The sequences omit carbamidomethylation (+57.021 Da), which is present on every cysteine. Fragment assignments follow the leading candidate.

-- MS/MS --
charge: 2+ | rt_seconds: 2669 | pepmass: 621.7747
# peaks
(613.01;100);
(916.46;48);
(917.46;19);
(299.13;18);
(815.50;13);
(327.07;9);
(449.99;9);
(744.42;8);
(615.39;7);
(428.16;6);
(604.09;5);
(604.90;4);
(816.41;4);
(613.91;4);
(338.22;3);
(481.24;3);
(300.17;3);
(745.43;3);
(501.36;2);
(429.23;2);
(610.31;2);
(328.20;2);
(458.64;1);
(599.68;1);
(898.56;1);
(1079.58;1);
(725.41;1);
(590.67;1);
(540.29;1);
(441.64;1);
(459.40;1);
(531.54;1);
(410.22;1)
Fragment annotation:
ion	m/z
y2	338.22
y3	501.36
y4	615.39
y5	744.42
y6	815.50
y7	916.46
b2	327.07
b3	428.16
y7-H2O++	449.99
b4-H2O	481.24
a2	299.13
parent-H2O++	613.01
b3 isotope	429.23
y5 isotope	745.43
y6 isotope	816.41
y7 isotope	917.46
Candidate: YYTAENYYR
Posterior probability: 99%
PTMs: none; Explained intensity: 89%; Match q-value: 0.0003

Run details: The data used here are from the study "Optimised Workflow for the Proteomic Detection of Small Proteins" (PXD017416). The biological material was derived from Bacillus subtilis subsp. subtilis str. 168. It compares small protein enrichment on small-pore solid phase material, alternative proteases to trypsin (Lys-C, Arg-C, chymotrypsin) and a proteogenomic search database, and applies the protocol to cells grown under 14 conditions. Proteins were cut into peptides with trypsin. Fragmentation method: CID. MS2 resolution: low (0.5 m/z tolerance).